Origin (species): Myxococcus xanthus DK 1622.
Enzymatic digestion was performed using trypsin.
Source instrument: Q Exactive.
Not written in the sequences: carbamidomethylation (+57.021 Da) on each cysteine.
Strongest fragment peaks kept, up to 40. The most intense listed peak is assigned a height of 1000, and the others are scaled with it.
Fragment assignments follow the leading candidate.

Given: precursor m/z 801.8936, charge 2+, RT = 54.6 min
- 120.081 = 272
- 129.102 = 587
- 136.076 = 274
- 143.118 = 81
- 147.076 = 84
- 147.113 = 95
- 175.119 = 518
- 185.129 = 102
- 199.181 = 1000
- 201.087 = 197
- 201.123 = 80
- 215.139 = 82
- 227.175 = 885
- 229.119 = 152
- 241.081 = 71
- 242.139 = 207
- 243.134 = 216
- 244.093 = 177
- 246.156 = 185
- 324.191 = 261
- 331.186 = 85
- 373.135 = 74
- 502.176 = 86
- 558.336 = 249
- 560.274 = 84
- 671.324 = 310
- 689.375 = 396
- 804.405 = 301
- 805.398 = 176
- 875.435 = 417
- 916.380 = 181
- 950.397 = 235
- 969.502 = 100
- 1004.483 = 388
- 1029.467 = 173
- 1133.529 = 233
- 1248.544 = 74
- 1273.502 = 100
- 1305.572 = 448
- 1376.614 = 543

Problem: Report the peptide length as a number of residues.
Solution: It contains 15 residues.

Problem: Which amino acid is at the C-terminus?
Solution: Arginine, written R.

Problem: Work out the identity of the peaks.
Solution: y1 = 175.119, y5 = 558.336, y6 = 689.375, y7 = 804.405, y8 = 875.435, y9 = 1004.483, y10 = 1133.529, y11 = 1248.544, y12 = 1305.572, y13 = 1376.614, b2 = 227.175, a2 = 199.181, internal LA = 185.129, internal EA = 201.087, internal AGD = 244.093, internal AGDE = 373.135

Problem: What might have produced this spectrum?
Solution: ILAGDEEADMGNIVR, 99%

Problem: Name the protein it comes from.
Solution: Probable ATP-binding protein YbiT (MXAN_4586, Q1D3L9), residues 46 to 60.

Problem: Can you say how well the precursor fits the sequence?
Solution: With a calculated m/z of 801.8932, the error comes to +0.5 ppm.

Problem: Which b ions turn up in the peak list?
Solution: b2.